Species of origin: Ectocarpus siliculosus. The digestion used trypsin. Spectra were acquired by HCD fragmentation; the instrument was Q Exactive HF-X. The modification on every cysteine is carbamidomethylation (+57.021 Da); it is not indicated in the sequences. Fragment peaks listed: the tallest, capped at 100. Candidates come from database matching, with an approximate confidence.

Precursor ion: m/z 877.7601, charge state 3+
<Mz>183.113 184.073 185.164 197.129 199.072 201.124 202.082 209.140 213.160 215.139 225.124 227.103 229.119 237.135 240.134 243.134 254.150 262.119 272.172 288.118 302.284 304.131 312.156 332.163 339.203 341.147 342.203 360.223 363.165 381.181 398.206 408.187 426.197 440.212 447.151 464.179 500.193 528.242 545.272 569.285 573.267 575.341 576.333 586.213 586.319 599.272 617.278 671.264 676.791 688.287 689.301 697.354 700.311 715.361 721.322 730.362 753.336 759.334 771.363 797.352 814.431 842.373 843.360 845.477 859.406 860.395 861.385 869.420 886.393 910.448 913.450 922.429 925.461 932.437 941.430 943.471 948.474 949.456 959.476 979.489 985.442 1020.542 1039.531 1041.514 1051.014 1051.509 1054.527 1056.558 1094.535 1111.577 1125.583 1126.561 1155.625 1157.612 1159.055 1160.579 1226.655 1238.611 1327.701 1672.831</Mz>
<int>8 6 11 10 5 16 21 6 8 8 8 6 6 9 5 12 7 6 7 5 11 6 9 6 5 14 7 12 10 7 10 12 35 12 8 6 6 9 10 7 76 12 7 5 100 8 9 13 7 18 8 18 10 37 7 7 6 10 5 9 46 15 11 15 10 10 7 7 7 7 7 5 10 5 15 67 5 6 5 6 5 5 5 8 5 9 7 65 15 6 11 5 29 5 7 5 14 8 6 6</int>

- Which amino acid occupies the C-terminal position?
  Lysine (K)

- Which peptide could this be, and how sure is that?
  [Gln->pyro-Glu]-QLSNFDATVEDTTAVLEVEPENVK
Assignment confidence: firm

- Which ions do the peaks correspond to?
  183.113 -> LS-H2O internal, 184.073 -> SN-H2O internal, 185.164 -> VL-CO internal, 197.129 -> a2, 201.124 -> LS internal, 202.082 -> SN internal, 213.160 -> VL internal, 215.139 -> LE-CO internal, 225.124 -> b2, 227.103 -> EP internal, 229.119 -> VE internal, 243.134 -> LE internal, 262.119 -> NF internal, 288.118 -> DAT internal, 312.156 -> b3, 341.147 -> PEN internal, 342.203 -> VLE internal, 360.223 -> y3, 398.206 -> a4, 408.187 -> b4-H2O, 426.197 -> b4, 440.212 -> PENV internal, 464.179 -> SNFD internal, 545.272 -> a5, 569.285 -> y5-NH3, 573.267 -> b5, 586.319 -> y5, 671.264 -> b6-NH3, 688.287 -> b6, 697.354 -> y6-H2O, 715.361 -> y6, 759.334 -> b7, 814.431 -> y7, 842.373 -> b8-H2O, 843.360 -> b8-NH3, 925.461 -> y8-H2O, 941.430 -> b9-H2O, 943.471 -> y8, 1039.531 -> y9-NH3, 1056.558 -> y9, 1094.535 -> y20-H2O²⁺, 1155.625 -> y10, 1226.655 -> y11, 1327.701 -> y12, 1672.831 -> y15

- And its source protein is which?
  Uncharacterized protein (Esi_0189_0025, D7FPF1), residues 238 to 261.